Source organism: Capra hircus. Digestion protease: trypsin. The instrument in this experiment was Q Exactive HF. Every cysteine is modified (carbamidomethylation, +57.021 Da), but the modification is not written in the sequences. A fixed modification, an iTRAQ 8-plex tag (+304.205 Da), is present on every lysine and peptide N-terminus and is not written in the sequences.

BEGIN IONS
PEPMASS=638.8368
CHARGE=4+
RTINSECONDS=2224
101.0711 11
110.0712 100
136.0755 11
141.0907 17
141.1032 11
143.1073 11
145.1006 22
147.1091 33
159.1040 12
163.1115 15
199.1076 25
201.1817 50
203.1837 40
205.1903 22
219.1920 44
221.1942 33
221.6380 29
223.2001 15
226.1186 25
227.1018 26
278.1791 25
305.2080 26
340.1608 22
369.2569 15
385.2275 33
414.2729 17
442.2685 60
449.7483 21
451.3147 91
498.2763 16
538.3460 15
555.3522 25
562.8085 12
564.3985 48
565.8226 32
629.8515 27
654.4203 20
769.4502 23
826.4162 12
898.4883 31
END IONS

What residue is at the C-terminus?
Lysine, written K.

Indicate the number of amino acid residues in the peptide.
Residues: 13.

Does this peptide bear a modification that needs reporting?
No.

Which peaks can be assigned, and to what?
451.31  y1
538.35  y2
369.26  b1(2+)
565.82  b4(2+)
629.85  b5(2+)
498.28  b7(3+)
101.07  Q immonium
110.07  H immonium
305.21  cleaved tag

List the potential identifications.
KFMDQHPEMDFSK
Posterior probability: 99%
Runners-up: none